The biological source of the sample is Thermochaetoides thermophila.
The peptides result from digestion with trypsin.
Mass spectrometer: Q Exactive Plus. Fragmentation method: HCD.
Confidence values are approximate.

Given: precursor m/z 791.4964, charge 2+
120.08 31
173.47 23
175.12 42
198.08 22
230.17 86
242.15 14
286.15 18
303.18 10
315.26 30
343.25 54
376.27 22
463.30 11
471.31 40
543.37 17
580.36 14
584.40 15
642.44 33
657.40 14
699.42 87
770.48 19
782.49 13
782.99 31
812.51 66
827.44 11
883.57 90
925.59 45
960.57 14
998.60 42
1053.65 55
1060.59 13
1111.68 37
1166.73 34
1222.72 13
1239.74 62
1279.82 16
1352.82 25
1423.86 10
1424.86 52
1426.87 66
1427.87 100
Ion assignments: 175.12 -> y1, 303.18 -> y2, 657.40 -> y5, 770.48 -> y6, 883.57 -> y7, 998.60 -> y8, 1111.68 -> y9, 1239.74 -> y10, 343.25 -> b1, 471.31 -> b2, 584.40 -> b3, 699.42 -> b4, 812.51 -> b5, 925.59 -> b6, 1053.65 -> b7, 1166.73 -> b8, 1279.82 -> b9, 286.15 -> y2-NH3, 1222.72 -> y10-NH3, 315.26 -> a1, 782.49 -> prec-H2O^2, 782.99 -> prec-NH3^2, 242.15 -> int. QL, 230.17 -> intact tag
Match: (+229.16)-LQLDLLQLIQR
Confidence in the match: confident, 99%
Mass error: -2.2 ppm
Cleavages seen: 10 of 10
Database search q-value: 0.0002
Measured neutral mass: 1580.978 Da